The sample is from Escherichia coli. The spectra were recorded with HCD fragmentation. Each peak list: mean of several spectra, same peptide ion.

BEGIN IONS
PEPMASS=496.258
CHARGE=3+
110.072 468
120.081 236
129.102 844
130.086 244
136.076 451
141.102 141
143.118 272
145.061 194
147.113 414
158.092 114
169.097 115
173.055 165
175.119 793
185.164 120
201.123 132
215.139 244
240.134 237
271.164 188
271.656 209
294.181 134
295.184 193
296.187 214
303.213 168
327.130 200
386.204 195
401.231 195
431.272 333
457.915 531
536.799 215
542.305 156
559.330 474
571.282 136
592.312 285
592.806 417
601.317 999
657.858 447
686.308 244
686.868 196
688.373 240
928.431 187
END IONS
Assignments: {"a2": 145.06, "y1-NH3": 158.09, "b2": 173.06, "y1": 175.12, "y4-NH3²⁺": 271.66, "y2": 303.21, "y6²⁺": 401.23, "y3": 431.27, "y11³⁺": 457.92, "y8²⁺": 536.80, "y4-NH3": 542.31, "y4": 559.33, "b5": 571.28, "y9-H2O²⁺": 592.31, "y9-NH3²⁺": 592.81, "y9²⁺": 601.32, "y10²⁺": 657.86, "b6": 686.31, "y5": 688.37, "b8": 928.43}
Sequence: DGIERDLEQQKR - 0.99
Modifications: none; Elemental formula: C60H103N21O23; Calculated monoisotopic mass: 1485.7536 Da; Bond coverage: 11 of 11; Species: Escherichia coli